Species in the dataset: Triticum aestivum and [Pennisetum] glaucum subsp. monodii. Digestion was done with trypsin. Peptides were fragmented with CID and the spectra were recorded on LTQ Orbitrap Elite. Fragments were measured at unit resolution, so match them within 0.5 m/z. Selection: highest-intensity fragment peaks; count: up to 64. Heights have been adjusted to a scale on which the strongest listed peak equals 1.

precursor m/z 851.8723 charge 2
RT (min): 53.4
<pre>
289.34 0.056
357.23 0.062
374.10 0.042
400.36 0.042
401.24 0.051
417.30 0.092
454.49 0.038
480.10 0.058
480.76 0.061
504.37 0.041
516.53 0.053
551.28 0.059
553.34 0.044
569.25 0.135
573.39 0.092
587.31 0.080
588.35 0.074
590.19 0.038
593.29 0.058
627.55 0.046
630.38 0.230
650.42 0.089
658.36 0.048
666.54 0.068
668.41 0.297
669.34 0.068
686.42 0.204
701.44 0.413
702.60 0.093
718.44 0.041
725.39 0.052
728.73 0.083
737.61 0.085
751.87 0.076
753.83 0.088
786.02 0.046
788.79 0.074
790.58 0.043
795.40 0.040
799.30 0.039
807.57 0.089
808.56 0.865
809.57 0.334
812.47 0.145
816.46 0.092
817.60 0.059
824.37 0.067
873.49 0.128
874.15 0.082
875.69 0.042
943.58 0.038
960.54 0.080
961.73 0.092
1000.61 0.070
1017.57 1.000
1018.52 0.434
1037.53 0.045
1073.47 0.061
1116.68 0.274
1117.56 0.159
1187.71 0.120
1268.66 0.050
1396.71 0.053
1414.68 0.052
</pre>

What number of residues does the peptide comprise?
Number of residues: 21.

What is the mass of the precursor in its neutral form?
Using (m/z − 1.00728) × 2, the mass is 1701.730 Da.

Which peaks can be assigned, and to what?
289.34 y(3); 417.30 y(4); 573.39 y(6); 630.38 y(7); 701.44 y(8); 816.46 y(9); 873.49 y(10); 960.54 y(11); 480.76 y(11)++; 1017.57 y(12); 1116.68 y(13); 1187.71 y(14); 737.61 y(18)++; 401.24 b(6); 587.31 b(8); 686.42 b(9); 1073.47 b(14); 1414.68 b(18); 400.36 y(4)-NH3; 943.58 y(11)-NH3; 1000.61 y(12)-NH3; 569.25 b(8)-H2O; 668.41 b(9)-H2O; 725.39 b(10)-H2O; 812.47 b(11)-H2O; 1268.66 b(17)-H2O; 1396.71 b(18)-H2O; 658.36 a(9); 702.60 y(8) 13C; 817.60 y(9) 13C; 1018.52 y(12) 13C; 1117.56 y(13) 13C

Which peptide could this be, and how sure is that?
1) DGGGGGDAVGSGDAGGVQGGR (confidence 0.99)

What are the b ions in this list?
b6, b8, b9, b14 and b18.

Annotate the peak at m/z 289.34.
Peak m/z 289.34 -> y(3): the last 3 residues (GGR), charge 1+.

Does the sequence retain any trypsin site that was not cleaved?
No missed cleavages.